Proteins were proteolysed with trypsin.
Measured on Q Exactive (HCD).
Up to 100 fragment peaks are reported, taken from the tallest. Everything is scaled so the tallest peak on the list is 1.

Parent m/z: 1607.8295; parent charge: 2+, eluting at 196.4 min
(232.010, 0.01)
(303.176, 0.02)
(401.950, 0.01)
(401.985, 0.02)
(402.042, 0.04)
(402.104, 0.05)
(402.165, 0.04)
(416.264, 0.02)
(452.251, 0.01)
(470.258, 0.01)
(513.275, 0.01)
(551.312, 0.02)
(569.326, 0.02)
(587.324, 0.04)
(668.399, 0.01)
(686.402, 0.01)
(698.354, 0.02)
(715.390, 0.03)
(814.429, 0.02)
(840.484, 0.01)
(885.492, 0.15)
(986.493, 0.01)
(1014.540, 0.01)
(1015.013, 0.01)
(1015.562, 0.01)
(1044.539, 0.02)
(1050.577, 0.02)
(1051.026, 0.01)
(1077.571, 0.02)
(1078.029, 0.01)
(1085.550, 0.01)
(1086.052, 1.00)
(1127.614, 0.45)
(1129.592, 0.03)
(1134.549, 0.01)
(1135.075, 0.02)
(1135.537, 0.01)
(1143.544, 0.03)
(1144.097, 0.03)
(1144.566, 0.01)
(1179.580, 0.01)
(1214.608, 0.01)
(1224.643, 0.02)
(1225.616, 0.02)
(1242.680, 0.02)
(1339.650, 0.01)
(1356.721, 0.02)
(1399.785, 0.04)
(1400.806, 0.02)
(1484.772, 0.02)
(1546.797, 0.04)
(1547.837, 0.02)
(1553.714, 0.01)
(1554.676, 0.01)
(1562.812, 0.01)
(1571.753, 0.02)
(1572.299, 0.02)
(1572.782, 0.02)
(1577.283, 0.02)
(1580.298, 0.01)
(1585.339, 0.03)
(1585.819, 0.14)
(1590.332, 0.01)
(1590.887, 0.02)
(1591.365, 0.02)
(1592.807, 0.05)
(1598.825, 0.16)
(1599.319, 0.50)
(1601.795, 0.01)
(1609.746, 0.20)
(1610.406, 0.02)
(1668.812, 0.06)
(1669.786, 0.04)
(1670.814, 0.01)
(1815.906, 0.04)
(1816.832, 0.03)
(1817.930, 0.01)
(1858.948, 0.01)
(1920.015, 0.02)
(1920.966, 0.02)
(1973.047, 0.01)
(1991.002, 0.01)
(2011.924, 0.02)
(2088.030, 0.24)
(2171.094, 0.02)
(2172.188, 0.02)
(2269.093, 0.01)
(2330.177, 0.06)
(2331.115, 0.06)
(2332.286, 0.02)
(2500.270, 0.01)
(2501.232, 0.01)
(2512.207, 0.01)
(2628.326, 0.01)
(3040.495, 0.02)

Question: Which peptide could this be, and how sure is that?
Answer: SVVTTVVTAADAAGRFPSQNDLEAVQGNIQR
Probability correct: 99%

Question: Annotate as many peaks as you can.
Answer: y2 at 303.176, y3 at 416.264, b5-H2O at 470.258, y4-NH3 at 513.275, b6-H2O at 569.326, y5 at 587.324, b7-H2O at 668.399, b7 at 686.402, y6-NH3 at 698.354, y6 at 715.390, b9-H2O at 840.484, y8 at 885.492, y17^2 at 986.493, y9 at 1014.540, y18^2 at 1015.013, b11 at 1044.539, y20^2 at 1086.052, y10 at 1127.614, y21-H2O^2 at 1134.549, y21^2 at 1143.544, y23^2 at 1214.608, y11-H2O at 1224.643, y11-NH3 at 1225.616, y12-NH3 at 1339.650, y13 at 1484.772, b16 at 1546.797, y14 at 1571.753, precursor-H2O^2 at 1598.825, precursor-NH3^2 at 1599.319, y15 at 1668.812, y16 at 1815.906, b19 at 1858.948, b20 at 1973.047, b21 at 2088.030, y20 at 2171.094, y21-NH3 at 2269.093, b23 at 2330.177, b25 at 2500.270, y24-NH3 at 2512.207, b26 at 2628.326, b30 at 3040.495

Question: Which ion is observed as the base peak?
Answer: Ion: y20^2. m/z: 1086.052. Corresponds to the last 20 residues (AAGRFPSQNDLEAVQGNIQR), charge 2+.